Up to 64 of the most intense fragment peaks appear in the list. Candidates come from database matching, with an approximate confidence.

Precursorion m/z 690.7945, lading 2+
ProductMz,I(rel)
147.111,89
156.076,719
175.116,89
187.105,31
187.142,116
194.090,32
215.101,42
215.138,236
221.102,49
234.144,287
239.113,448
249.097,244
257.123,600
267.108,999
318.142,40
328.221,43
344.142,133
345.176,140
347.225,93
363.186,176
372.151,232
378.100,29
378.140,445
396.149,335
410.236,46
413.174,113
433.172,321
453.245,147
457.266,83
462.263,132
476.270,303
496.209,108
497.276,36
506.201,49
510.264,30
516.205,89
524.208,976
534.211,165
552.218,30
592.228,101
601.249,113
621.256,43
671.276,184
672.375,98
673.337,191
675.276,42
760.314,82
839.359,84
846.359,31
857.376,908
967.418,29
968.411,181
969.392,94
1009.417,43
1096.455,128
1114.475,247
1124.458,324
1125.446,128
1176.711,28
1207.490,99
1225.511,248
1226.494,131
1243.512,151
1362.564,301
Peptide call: HEEQPAPGYDTH (confidence 0.99)
Formula: C59H81N17O22; Theoretical neutral mass: 1379.5742 Da; Matched intensity: 69%; Source protein: Tight junction protein 1 (TJP1, Q07157); Organism: Homo sapiens; Precursor neutral mass: 1379.574 Da; Residues whose order the peaks leave open: A6-P7, G8-Y9
Peak assignments:
y(1)	156.076
y(2)	257.123
y(3)	372.151
y(5)	592.228
y(7)	760.314
y(8)	857.376
y(10)	1114.475
y(11)	1243.512
b(2)	267.108
b(3)	396.149
b(4)	524.208
b(5)	621.256
b(10)	1124.458
b(11)	1225.511
y(6)-H2O	671.276
y(8)-H2O	839.359
y(9)-H2O	967.418
y(9)-NH3	968.411
y(10)-H2O	1096.455
y(11)-NH3	1226.494
b(2)-H2O	249.097
b(3)-H2O	378.140
b(4)-H2O	506.201
b(6)-NH3	675.276
b(9)-H2O++	496.209
b(11)-H2O	1207.490
a(2)	239.113
PGY internal	318.142
PGYD internal	433.172

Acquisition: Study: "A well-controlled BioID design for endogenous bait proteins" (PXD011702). Sample species: Homo sapiens. Recorded for this sample: strain: HCT116; material: cells; treatment: doxorubicin and biotin; dose: doxorubicin 1 µM; biotin 50 µM; time: 24 h; medium: McCoy's 5A with dialyzed FBS; extract: streptavidin enrichment of biotinylated proteins. Digestion enzyme: trypsin. What were the spectra measured on? Q Exactive. Multiply charged fragments may be listed at their singly charged m/z, since the data were charge-deconvoluted.